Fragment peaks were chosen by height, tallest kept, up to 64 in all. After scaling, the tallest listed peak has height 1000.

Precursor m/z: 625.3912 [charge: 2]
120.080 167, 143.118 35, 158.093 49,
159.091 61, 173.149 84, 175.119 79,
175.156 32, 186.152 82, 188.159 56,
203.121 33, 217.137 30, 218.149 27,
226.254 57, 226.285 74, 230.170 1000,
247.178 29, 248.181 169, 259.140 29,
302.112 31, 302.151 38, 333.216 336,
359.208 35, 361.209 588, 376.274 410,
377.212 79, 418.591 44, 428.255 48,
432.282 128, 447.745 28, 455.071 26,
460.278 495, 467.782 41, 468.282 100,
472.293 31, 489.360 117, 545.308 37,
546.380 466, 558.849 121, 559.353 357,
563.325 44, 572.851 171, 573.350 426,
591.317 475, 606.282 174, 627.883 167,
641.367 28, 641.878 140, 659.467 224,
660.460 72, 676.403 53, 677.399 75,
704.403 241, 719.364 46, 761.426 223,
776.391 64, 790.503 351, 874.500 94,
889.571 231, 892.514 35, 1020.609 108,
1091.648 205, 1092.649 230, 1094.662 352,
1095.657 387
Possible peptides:
1) (+229.16)-MVMLGLK(+229.16) (99%)
Mods: a TMT 6/10/11-plex tag on the N-terminus and a TMT 6/10/11-plex tag on K7
Chemical formula: C51[13C]8H106N10[15N]2O12S2
Calculated mass: 1248.7704 Da
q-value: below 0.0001
Protein match: Valine--tRNA ligase (VARS1, P26640)
Residues: 833-839
Organism: Homo sapiens
Observed mass: 1248.768 Da
Residues whose order the peaks leave open: none
Peaks accounted for: 230.170 is intact tag; 361.209 is b1; 460.278 is b2; 591.317 is b3; 546.380 is y3; 376.274 is y1; 790.503 is y5; 333.216 is a1; 704.403 is b4; 889.571 is y6; 659.467 is y4; 761.426 is b5; 432.282 is a2; 489.360 is y2; 874.500 is b6; 676.403 is a4; 563.325 is a3; 302.151 is internal MLG

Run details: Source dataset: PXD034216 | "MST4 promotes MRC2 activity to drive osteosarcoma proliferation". Biological source: Homo sapiens. Sample details: strain: SaOS-2; material: osteosarcoma cells; tmt mix: MST4 overexpression and empty vector control, three replicates each. Proteins were digested with trypsin. These are HCD spectra acquired on Orbitrap Fusion.